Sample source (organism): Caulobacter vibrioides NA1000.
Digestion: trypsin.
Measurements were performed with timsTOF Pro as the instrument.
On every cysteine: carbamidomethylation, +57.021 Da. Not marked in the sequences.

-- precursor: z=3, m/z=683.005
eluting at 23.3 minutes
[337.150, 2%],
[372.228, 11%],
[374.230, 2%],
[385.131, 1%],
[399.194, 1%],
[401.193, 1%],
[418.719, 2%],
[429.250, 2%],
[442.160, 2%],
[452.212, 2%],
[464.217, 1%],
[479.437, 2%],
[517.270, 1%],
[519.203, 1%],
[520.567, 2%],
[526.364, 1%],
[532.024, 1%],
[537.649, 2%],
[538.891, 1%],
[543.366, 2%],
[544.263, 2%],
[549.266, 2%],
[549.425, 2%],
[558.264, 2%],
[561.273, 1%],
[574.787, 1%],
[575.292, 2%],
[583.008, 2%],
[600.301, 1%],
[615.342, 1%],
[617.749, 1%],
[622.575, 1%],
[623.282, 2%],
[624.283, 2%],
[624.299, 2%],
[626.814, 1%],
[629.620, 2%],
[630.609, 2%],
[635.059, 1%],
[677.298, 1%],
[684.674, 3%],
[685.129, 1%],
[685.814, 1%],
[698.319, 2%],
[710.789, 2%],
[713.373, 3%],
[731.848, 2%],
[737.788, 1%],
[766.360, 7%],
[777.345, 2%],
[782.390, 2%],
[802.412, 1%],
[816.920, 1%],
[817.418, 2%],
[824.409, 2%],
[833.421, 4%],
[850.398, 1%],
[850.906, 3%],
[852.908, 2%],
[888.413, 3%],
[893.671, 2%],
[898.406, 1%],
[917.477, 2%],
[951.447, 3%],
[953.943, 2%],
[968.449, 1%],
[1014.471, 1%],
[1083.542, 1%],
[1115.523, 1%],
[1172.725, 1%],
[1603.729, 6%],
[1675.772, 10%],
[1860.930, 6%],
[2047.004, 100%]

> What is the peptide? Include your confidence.
GEIDKAVADDTVSMKDPQK, confident, 99%

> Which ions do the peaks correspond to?
y3+ 372.228; y5+ 615.342; y7+ 833.421; y9++ 517.270; y10++ 574.787; y15++ 816.920; y17+ 1860.930; b7+ 713.373; b10+ 1014.471; b11+ 1115.523; b11++ 558.264; b16+ 1675.772; y11-H2O++ 623.282; b11-H2O++ 549.266; p+ 2047.004; y15++ isotope 817.418

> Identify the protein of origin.
Ubiquinol-cytochrome c reductase iron-sulfur subunit (CCNA_00505, A0A0H3C5K1), residues 89 to 107.

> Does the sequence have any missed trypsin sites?
2 altogether: after K5 and K15.

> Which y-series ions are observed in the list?
y3, y5, y7, y9, y10, y15 and y17.

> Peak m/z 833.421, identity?
m/z 833.421 is assigned as y7+, that is, the last 7 residues (SMKDPQK), charge 1+.